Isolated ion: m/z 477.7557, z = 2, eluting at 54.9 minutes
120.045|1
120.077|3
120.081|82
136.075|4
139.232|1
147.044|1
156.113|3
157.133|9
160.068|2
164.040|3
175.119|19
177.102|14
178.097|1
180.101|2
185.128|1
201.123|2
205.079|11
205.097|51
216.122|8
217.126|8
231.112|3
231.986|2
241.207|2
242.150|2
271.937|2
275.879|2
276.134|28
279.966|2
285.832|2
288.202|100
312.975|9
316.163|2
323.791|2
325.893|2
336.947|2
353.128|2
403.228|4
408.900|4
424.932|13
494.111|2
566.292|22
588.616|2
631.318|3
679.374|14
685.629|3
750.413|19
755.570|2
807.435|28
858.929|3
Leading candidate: FGAIYDIR (confidence 0.99)
Elemental formula: C45H67N11O12
Precursor mass error: -0.2 ppm
Share of listed intensity explained: 78%
Backbone bonds with an ion: 7 of 7
From protein: Alkaline phosphatase (THSYN_12285, A0A2K8U7W5)
Location: 99-106
Assignments: 175.119: y1 +R | 288.202: y2 +I | 403.228: y3 +D | 566.292: y4 +Y | 679.374: y5 +I | 750.413: y6 +A | 807.435: y7 +G | 205.097: b2 +FG | 276.134: b3 +A | 177.102: a2 | 157.133: internal AI-CO | 185.128: internal AI | 242.150: internal GAI | 120.081: Imm-F | 136.075: Imm-Y

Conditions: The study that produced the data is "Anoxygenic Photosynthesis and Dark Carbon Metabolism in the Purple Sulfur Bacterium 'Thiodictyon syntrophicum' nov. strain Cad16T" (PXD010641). Organism: Candidatus Thiodictyon syntrophicum str. Cad16. The sample: strain: Cad16T; genome: GCA_002813775.1; material: cells from in situ dialysis bag culture; medium: autotrophic Pfennig's medium II; setting: Lake Cadagno chemocline, in situ. Peptides were produced with trypsin as the protease. The instrument in this experiment was Q Exactive; ions were fragmented by HCD.